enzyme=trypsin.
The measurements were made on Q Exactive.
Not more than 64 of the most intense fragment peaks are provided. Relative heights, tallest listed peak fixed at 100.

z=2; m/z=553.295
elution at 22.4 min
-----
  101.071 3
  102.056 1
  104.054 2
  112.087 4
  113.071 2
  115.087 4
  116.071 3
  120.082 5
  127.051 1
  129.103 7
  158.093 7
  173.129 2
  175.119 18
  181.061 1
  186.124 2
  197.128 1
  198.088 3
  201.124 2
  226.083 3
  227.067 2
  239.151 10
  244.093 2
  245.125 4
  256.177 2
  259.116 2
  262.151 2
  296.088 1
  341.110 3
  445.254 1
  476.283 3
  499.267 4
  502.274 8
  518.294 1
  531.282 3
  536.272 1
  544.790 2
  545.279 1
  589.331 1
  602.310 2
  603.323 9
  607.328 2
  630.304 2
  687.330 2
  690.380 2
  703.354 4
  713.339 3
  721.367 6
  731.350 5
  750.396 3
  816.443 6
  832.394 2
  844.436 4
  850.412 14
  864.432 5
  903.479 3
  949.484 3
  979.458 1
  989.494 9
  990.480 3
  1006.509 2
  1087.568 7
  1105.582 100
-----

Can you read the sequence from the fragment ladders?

Taking the precursor at m/z 553.295 with its charge of 2+, we get a neutral mass of 1104.575 Da.

Beginning at water plus a proton (19.018), read the y ions from the C-terminus:
y1 175.119: +156.101 = R
y2 262.151: +87.032 = S
y4 476.283: +214.132 = possibly L/I + T
y5 607.328: +131.045 = M
y6 721.367: +114.039 = N
y7 850.412: +129.045 = E
y8 1006.509: +156.097 = R
Taking the last y ion from MH+ leaves 99.07 = V

Reading the b ions from the N-terminus, with a proton (1.007) as the start:
b2 256.177: +255.170 = possibly R + V
b4 499.267: +243.090 = possibly D + Q, or E + N, or G + W
b5 630.304: +131.037 = M
b6 731.350: +101.046 = T
b7 844.436: +113.086 = L/I
Last b ion to MH+ minus water: 243.14 = possibly D + K, or R + S

Calculated mass 1104.571 Da; matched peptide VRENMTLSR. The masses do not tell L from I, so that choice is not read from the ladders.

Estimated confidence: very high
Identified fragments: 102.056 -> imm E, 104.054 -> imm M, 112.087 -> imm R-NH3, 158.093 -> y1-NH3, 175.119 -> y1, 239.151 -> b2-NH3, 245.125 -> y2-NH3, 256.177 -> b2, 262.151 -> y2, 476.283 -> y4, 499.267 -> b4, 602.310 -> a5, 607.328 -> y5, 630.304 -> b5, 703.354 -> y6-H2O, 713.339 -> b6-H2O, 721.367 -> y6, 731.350 -> b6, 816.443 -> a7, 832.394 -> y7-H2O, 844.436 -> b7, 850.412 -> y7, 989.494 -> y8-NH3, 1006.509 -> y8, 1105.582 -> p
Likely co-fragmented peptide: QDNFTGAQAR (2+), giving 244.093 -> b2, 445.254 -> y4, 502.274 -> y5, 603.323 -> y6, 750.396 -> y7, 864.432 -> y8, 979.458 -> y9